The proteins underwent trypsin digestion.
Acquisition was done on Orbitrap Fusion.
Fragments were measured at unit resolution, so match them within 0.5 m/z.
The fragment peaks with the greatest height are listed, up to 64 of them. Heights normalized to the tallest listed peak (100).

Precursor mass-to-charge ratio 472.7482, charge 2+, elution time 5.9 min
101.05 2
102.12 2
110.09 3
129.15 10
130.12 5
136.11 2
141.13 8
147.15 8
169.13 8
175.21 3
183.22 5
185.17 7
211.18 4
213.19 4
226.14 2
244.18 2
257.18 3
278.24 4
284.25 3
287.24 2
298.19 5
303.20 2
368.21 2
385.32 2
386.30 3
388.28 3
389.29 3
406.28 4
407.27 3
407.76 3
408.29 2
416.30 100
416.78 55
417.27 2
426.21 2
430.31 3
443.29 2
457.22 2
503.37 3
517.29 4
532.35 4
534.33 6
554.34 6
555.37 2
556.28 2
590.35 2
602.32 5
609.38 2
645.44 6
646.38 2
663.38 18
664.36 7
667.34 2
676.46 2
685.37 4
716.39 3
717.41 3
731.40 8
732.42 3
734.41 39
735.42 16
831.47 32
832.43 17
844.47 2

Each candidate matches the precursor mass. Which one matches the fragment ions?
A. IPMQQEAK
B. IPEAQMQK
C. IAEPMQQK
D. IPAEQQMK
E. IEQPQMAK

Chosen: D (IPAEQQMK).

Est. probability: 0.99
Annotated peaks: {"147.15": "y(1)", "278.24": "y(2)", "406.28": "y(3)", "534.33": "y(4)", "663.38": "y(5)", "734.41": "y(6)", "831.47": "y(7)", "416.30": "y(7) 2+", "211.18": "b(2)", "129.15": "y(1)-H2O", "388.28": "y(3)-H2O", "389.29": "y(3)-NH3", "517.29": "y(4)-NH3", "645.44": "y(5)-H2O", "716.39": "y(6)-H2O", "717.41": "y(6)-NH3", "183.22": "a(2)", "664.36": "y(5) isotope", "735.42": "y(6) isotope", "832.43": "y(7) isotope"}